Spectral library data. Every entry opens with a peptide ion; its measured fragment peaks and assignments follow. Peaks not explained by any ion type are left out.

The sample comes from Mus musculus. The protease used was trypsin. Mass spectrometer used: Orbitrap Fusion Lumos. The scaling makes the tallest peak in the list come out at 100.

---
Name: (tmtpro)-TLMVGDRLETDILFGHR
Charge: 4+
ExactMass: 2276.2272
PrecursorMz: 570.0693
mz_array: [102.055,104.053,110.072,120.081,158.093,175.120,195.089,217.084,258.640,295.152,305.217,312.180,342.158,352.174,369.202,406.264,491.356,499.243,516.271,519.345,539.309,629.353,650.386,660.370,710.901,759.394,764.903,768.410,814.443,824.959,1060.570]
intensity_array: [12,9,19,24,4,27,7,2,4,4,3,4,3,6,23,12,2,6,49,14,2,20,15,6,4,3,4,100,3,6,3]
ion: ["imm(E)","imm(M)","imm(H)","imm(F)","y_1-NH3","y_1","internal GH","internal TD","y_4++","y_2-NH3","intact tag","y_2","internal FGH","y_3-NH3","y_3","b_1","a_2","y_4-NH3","y_4","b_2","b_7++","y_5","b_3","b_9++","b_10++","b_11-H2O++","y_13++","b_11++","y_14++","b_12++","b_7-NH3"]
Confidence: 99%